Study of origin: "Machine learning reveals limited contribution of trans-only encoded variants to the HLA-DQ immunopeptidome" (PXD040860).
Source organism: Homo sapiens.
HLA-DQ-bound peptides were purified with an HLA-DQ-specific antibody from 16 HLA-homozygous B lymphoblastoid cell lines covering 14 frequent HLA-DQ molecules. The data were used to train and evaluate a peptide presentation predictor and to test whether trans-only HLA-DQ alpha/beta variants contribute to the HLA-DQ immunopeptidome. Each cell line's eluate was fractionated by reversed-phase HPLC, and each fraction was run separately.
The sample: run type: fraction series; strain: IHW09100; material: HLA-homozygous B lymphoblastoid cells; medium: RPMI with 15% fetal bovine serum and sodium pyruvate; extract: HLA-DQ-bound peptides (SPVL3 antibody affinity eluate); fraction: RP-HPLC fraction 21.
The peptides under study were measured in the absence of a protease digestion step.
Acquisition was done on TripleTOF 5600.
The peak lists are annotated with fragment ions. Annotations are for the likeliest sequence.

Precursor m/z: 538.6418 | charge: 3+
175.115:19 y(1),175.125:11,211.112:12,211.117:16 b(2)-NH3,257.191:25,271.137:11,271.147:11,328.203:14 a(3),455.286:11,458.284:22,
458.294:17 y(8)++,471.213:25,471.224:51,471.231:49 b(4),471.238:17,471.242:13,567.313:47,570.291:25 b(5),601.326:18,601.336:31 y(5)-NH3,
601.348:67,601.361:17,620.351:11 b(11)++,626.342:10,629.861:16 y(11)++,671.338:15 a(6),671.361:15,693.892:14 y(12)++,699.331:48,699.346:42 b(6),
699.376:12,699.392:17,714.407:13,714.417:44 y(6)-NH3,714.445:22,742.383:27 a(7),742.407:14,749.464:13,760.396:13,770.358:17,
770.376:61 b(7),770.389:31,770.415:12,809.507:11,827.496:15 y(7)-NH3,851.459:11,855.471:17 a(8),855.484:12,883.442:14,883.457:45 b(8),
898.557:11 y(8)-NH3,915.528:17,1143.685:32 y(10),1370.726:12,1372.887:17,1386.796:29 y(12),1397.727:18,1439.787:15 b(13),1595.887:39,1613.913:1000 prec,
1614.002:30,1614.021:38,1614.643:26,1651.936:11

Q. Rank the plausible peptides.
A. ARQDVEALLSRTVR (confidence 0.99)